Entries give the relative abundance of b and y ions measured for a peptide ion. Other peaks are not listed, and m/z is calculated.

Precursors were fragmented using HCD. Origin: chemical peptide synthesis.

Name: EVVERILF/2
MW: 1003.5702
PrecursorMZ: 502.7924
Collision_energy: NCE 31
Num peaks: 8
229.118 17 b2
279.170 11 y2
548.355 16 y4
613.330 7 b5
677.398 52 y5
726.414 6 b6
776.466 100 y6
875.535 4 y7

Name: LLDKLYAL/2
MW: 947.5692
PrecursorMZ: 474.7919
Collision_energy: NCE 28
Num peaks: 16
132.102 41 y1
203.139 23 y2
227.175 26 b2
342.202 3 b3
366.202 3 y3
373.726 2 b6++
409.245 2 b7++
418.250 1 y7++
470.297 13 b4
479.286 4 y4
583.381 10 b5
607.381 8 y5
722.408 100 y6
746.445 20 b6
817.482 35 b7
835.492 42 y7

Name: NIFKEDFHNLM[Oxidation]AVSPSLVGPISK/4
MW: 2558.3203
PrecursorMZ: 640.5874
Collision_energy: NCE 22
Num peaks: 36
147.113 3 y1
222.644 2 y4++
228.134 6 b2
234.145 6 y2
300.689 15 y6++
357.231 8 y7++
375.203 2 b3
444.282 18 y4
449.274 92 y9++
469.224 6 b11+++
492.790 27 y10++
492.903 10 b12+++
501.303 100 y5
525.926 8 b13+++
554.936 35 b14+++
587.287 3 b15+++
600.372 81 y6
616.298 8 b16+++
629.814 2 b10++
632.340 8 b5
653.993 2 b17+++
687.015 5 b18+++
703.332 13 b11++
706.023 3 b19+++
713.456 19 y7
738.851 44 b12++
747.367 6 b6
778.072 2 y21+++
788.385 56 b13++
800.488 18 y8
831.901 76 b14++
897.540 31 y9
923.943 40 b16++
980.485 31 b17++
984.572 23 y10
1058.530 2 b19++

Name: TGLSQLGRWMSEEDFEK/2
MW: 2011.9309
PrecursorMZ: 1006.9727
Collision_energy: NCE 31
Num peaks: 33
147.113 55 y1
159.076 4 b2
272.160 18 b3
276.155 53 y2
359.193 11 b4
423.224 100 y3
487.251 6 b5
538.251 51 y4
600.335 6 b6
609.308 3 b11++
667.293 37 y5
673.830 5 b12++
795.865 36 b14++
796.336 27 y6
813.458 33 b8
827.880 5 y13++
869.399 13 b15++
871.396 27 y14++
883.368 30 y7
927.938 10 y15++
933.920 10 b16++
999.537 22 b9
1014.408 6 y8
1130.578 59 b10
1200.488 5 y9
1217.609 22 b11
1346.652 28 b12
1413.610 14 y11
1475.695 23 b13
1526.694 5 y12
1590.722 52 b14
1737.790 10 b15
1866.833 6 b16

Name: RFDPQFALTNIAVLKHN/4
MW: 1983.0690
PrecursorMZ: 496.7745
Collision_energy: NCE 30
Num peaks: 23
133.061 14 y1
270.120 24 y2
304.177 6 b2
322.661 12 b5++
396.195 7 b6++
398.215 15 y3
419.204 100 b3
454.769 10 y8++
488.256 11 b8++
505.293 38 y9++
511.299 13 y4
516.257 19 b4
561.835 36 y10++
597.354 37 y11++
610.367 18 y5
644.315 68 b5
670.888 25 y12++
681.404 44 y6
791.383 14 b6
794.488 10 y7
862.421 7 b7
908.531 11 y8
1009.579 7 y9

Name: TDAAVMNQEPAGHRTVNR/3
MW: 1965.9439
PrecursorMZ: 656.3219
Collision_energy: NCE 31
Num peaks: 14
175.119 2 y1
217.082 19 b2
288.119 27 b3
359.156 21 b4
458.225 6 b5
504.278 20 y9++
568.800 9 y10++
632.829 12 y11++
689.850 39 y12++
755.371 100 y13++
804.905 43 y14++
840.423 25 y15++
875.942 20 y16++
933.455 3 y17++

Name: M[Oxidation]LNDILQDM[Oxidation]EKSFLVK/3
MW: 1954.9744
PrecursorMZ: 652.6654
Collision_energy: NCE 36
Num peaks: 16
147.113 100 y1
246.181 55 y2
261.127 56 b2
359.265 10 y3
375.170 12 b3
490.197 12 b4
593.366 37 y5
620.816 14 y10++
677.358 15 y11++
721.461 25 y6
848.435 9 y14++
850.503 14 y7
997.539 15 y8
1112.566 25 y9
1240.624 24 y10
1353.708 13 y11

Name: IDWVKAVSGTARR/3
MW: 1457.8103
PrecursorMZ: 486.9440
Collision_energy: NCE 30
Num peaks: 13
175.119 8 y1
229.118 15 b2
324.183 2 y6++
373.717 6 y7++
409.236 29 y8++
415.198 14 b3
473.283 100 y9++
522.817 66 y10++
615.857 75 y11++
642.857 2 b12++
647.358 3 y6
673.370 92 y12++
817.464 2 y8

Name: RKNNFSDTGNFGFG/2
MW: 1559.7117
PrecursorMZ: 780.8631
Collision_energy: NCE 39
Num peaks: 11
223.108 76 y2
285.203 15 b2
399.246 17 b3
431.712 17 b7++
513.289 38 b4
567.768 18 b10++
747.390 18 b6
862.417 100 b7
1020.486 36 b9
1134.529 61 b10
1338.619 18 b12

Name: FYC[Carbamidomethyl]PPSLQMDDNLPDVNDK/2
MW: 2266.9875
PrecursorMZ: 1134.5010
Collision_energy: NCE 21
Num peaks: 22
376.183 4 y3
471.170 19 b3
475.251 2 y4
687.331 20 y6
752.307 2 b6
800.415 2 y7
865.391 6 b7
899.420 100 y16++
914.458 3 y8
979.435 36 y17++
993.450 3 b8
1029.485 3 y9
1060.967 2 y18++
1124.490 3 b9
1144.512 4 y10
1275.552 5 y11
1403.611 5 y12
1516.695 3 y13
1581.671 10 b13
1603.727 2 y14
1700.780 2 y15
1797.832 16 y16

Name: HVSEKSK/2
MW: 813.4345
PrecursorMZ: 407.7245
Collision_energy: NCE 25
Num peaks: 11
147.113 42 y1
234.145 21 y2
237.135 69 b2
324.167 4 b3
334.672 4 b6++
362.240 10 y3
453.209 12 b4
578.314 100 y5
581.304 17 b5
668.336 10 b6
677.383 50 y6